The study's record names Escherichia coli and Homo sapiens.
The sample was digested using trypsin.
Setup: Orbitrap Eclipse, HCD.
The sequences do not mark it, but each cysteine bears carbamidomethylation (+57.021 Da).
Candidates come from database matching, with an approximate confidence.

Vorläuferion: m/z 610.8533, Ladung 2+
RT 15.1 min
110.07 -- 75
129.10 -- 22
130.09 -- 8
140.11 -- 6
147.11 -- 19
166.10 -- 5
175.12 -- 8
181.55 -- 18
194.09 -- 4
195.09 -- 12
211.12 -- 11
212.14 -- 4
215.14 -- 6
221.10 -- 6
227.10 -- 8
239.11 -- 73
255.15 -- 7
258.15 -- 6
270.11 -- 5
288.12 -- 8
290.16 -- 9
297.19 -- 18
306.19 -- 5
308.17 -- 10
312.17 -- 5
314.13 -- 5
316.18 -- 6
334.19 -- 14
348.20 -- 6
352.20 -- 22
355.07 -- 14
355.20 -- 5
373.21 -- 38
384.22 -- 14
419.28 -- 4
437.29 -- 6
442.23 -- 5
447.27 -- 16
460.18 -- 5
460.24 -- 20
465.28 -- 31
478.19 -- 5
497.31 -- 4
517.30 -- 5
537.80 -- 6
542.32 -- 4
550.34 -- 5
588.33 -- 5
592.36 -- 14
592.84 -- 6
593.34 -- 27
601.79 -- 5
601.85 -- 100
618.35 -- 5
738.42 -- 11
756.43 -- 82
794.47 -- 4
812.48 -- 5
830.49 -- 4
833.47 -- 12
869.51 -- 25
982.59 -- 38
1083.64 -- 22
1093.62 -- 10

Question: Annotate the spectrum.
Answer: y(1) +K (147.11) | y(3) +PE (373.21) | y(4) +S (460.24) | y(5) +K (588.33) | y(7) +PA (756.43) | y(8) +I (869.51) | y(9) +I (982.59) | y(10) +T (1083.64) | y(10)++ (542.32) | b(2) +HT (239.11) | b(3) +I (352.20) | b(4) +I (465.28) | b(10)++ (537.80) | y(1)-H2O (129.10) | y(1)-NH3 (130.09) | y(2)-H2O (258.15) | y(3)-H2O (355.20) | y(4)-H2O (442.23) | y(7)-H2O (738.42) | b(2)-H2O (221.10) | b(3)-H2O (334.19) | b(4)-H2O (447.27) | b(8)-H2O (830.49) | a(2) (211.12) | a(4) (437.29) | parent-H2O++ (601.85) | int. TI (215.14) | int. PE (227.10) | int. PAK (297.19) | int. SPE (314.13) | int. PAKS (384.22) | immonium H (110.07)

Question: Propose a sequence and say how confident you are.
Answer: HTIIPAKSPEK
Reliability: 0.99
Alternative assignments: none found

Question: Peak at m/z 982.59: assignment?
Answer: m/z 982.59 is assigned as y(9), that is, the last 9 residues (IIPAKSPEK), charge 1+.

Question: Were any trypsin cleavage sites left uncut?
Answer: 1: after K7.

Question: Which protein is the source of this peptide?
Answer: Myoferlin (MYOF, Q9NZM1, Homo sapiens), residues 1908 to 1918.